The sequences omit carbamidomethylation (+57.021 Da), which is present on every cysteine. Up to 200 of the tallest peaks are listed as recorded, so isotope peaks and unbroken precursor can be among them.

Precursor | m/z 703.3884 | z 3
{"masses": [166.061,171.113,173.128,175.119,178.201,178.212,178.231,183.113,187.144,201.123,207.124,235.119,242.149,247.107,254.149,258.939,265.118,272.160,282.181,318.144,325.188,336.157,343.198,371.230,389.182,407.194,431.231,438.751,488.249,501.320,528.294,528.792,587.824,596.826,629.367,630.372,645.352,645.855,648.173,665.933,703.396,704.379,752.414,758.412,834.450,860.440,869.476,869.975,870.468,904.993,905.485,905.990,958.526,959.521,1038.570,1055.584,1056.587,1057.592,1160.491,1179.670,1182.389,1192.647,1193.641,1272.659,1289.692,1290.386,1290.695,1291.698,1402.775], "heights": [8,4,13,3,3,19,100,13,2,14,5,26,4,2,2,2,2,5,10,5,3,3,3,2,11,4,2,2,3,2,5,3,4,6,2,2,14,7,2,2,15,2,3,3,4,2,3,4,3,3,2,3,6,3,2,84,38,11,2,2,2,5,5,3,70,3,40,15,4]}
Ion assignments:
ion	m/z
internal VA	171.11
a2	173.13
y1	175.12
b2-H2O	183.11
b2	201.12
internal PH-CO	207.12
internal PH	235.12
internal VAA	242.15
internal YT-H2O	247.11
internal TVA-H2O	254.15
internal YT	265.12
internal TVA	272.16
b3-H2O	282.18
internal AYT-H2O	318.14
internal AYT	336.16
internal TVAA	343.20
b4	371.23
internal AAYT	407.19
y4	501.32
y9 2+	528.29
y9 2+ isotope	528.79
y10-H2O 2+	587.82
y10 2+	596.83
y5	629.37
y11 2+	645.35
y11 2+ isotope	645.86
y13 2+	752.41
y6	758.41
y15 2+	869.48
y15 2+ isotope	869.98
y16 2+	904.99
y8	958.53
y8 isotope	959.52
y9-NH3	1038.57
y9	1055.58
y9 isotope	1056.59
y9 2nd isotope	1057.59
y10	1192.65
y10 isotope	1193.64
y11-NH3	1272.66
y11	1289.69
y11 isotope	1290.70
y11 2nd isotope	1291.70
y12	1402.78
Match: VTVAAYTIPHPSLEQVNIR [almost certain]
Error: +0.4 ppm
Intensity explained: 70%
Cleavages seen: 13 of 18
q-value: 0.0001
Measured neutral mass: 2107.143 Da
Order not fixed by the main ion series: V1-T2, A5-Y6, S12-L13, V16-I18

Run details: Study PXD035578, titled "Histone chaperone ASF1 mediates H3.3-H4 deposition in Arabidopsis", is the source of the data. The sample material stems from Arabidopsis thaliana. Experimental condition: strain: Col-0; method: IP-MS, 140 min gradient, Orbitrap. The protein sample was treated with trypsin for digestion. The method of fragmentation was HCD.